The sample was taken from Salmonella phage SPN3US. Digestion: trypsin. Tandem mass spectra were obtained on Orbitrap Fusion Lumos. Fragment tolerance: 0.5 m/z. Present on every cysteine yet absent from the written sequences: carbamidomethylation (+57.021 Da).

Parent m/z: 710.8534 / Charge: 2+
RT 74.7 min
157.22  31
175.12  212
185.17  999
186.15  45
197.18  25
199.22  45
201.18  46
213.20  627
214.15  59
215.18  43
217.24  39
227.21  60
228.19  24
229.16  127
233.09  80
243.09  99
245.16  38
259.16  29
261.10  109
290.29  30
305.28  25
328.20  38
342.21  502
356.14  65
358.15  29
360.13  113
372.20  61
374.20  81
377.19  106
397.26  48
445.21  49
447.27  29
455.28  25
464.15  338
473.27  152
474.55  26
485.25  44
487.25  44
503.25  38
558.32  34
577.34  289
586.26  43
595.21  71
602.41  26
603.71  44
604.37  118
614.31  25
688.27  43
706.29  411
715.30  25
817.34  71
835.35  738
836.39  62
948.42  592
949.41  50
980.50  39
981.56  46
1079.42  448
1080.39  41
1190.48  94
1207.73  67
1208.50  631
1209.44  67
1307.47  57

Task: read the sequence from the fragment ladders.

Precursor m/z 710.8534 at 2+ works out to 1419.692 Da neutral mass.

Starting from water plus a proton (19.018), the y series reads from the C-terminus:
y1 175.12: +156.10 = R
y3 377.19: +202.07 = possibly A + M, or D + S, or T + T (order not shown)
y4 464.15: +86.96 = S
y5 577.34: +113.19 = L/I
y6 706.29: +128.95 = E
y7 835.35: +129.06 = E
y8 948.42: +113.07 = L/I
y9 1079.42: +131.00 = M
y10 1208.50: +129.08 = E
From the last y ion up to MH+: 212.20 = possibly D + P, or L/I + V (order not shown)

In the b series, reading runs from the N-terminus and begins at a proton (1.007):
b2 213.20: +212.19 = possibly D + P, or L/I + V (order not shown)
b3 342.21: +129.01 = E
b4 473.27: +131.06 = M
b5 586.26: +112.99 = L/I
b6 715.30: +129.04 = E

The steps fix [gap 212.19]EMLEELS[gap 202.07]R, where a mass stands for residues that they leave open. Mass does not tell L from I, so L stands for either.

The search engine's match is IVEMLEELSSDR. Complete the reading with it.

The gap of 212.19 is IV, calculated 212.152.
The gap of 202.07 is SD, calculated 202.059.
Peptide mass: 1419.692 Da (calculated).

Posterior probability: 0.99
Fragment ions:
y1	175.12
a2	185.17
b2	213.20
b3	342.21
y3-NH3	360.13
y3	377.19
a4	445.21
y4-NH3	447.27
b4-H2O	455.28
y4	464.15
b4	473.27
a5	558.32
y5	577.34
b5	586.26
y6-H2O	688.27
y6	706.29
b6	715.30
y7-H2O	817.34
y7	835.35
y7 M+1	836.39
y8	948.42
y8 M+1	949.41
y9	1079.42
y9 M+1	1080.39
y10-H2O	1190.48
y10	1208.50
y10 M+1	1209.44